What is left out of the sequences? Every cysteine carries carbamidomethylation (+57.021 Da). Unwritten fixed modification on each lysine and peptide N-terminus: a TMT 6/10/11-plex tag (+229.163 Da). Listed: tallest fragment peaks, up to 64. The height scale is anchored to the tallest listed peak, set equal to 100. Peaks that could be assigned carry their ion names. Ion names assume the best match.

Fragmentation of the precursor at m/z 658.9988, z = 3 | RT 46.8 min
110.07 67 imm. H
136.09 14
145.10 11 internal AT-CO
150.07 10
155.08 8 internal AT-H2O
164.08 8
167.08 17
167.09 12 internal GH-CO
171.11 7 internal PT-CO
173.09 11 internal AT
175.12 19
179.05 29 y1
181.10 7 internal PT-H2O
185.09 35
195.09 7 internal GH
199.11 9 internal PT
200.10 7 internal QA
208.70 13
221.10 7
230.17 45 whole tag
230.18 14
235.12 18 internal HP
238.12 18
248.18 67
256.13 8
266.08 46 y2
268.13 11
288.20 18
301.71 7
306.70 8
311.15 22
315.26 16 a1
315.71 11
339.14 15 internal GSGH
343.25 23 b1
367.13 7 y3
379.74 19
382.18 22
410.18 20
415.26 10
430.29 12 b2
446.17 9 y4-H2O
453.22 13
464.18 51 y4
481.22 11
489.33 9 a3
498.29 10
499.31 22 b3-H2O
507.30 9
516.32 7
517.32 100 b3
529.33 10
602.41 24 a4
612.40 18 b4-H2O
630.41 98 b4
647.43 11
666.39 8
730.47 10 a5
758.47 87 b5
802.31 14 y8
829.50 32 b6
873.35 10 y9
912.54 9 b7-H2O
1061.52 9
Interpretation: ISSIQATTAAGSGHPTSC
Posterior probability: 99%
Could also be: none in contention
Molecular formula: C78[13C]4H136N23[15N]O30S
Theoretical neutral mass: 1973.9679 Da
Error: +3.4 ppm
Bonds covered: 12 of 17
Source protein: Transketolase (TKT, P29401)
Position in protein: 24-41
Taxon: Homo sapiens
Neutral mass: 1973.975 Da
Termini: one end was not made by the enzyme

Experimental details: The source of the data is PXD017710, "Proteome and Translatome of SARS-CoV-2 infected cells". The sample under study is from Homo sapiens. Experimental condition: run type: fraction series; material: cells; fraction: 8. Protease used: trypsin. Peptides were fragmented with HCD and the spectra were recorded on Q Exactive HF.